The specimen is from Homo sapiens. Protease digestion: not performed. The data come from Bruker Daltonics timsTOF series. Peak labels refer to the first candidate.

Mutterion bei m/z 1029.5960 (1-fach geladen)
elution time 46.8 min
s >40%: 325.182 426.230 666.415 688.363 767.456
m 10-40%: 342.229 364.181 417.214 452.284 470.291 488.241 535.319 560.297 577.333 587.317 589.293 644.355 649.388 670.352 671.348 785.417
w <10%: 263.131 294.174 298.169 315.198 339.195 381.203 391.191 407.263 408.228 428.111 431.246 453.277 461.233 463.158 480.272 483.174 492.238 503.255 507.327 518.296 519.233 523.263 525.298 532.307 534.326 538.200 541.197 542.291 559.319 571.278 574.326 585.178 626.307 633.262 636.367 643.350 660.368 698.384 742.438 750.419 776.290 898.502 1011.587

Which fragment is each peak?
{"y3": 342.23, "y4": 470.29, "y6": 666.42, "y7": 767.46, "b2": 263.13, "b3": 364.18, "b4": 461.23, "b5": 560.30, "b6": 688.36, "b7": 785.42, "b8": 898.50, "y4-18": 452.28, "y4-17": 453.28, "y6-17": 649.39, "y7-17": 750.42, "b5-18": 542.29, "b6-18": 670.35, "b6-17": 671.35, "a5": 532.31, "a6": 660.37, "precursor-18": 1011.59, "int(VTP)": 298.17, "int(PVQ)": 325.18, "int(QPL)": 339.20, "int(TPVQ)": 426.23, "int(PVQPL)": 535.32}

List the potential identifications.
YVTPVQPLL
Confidence: 99%

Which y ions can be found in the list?
y3, y4, y6 and y7.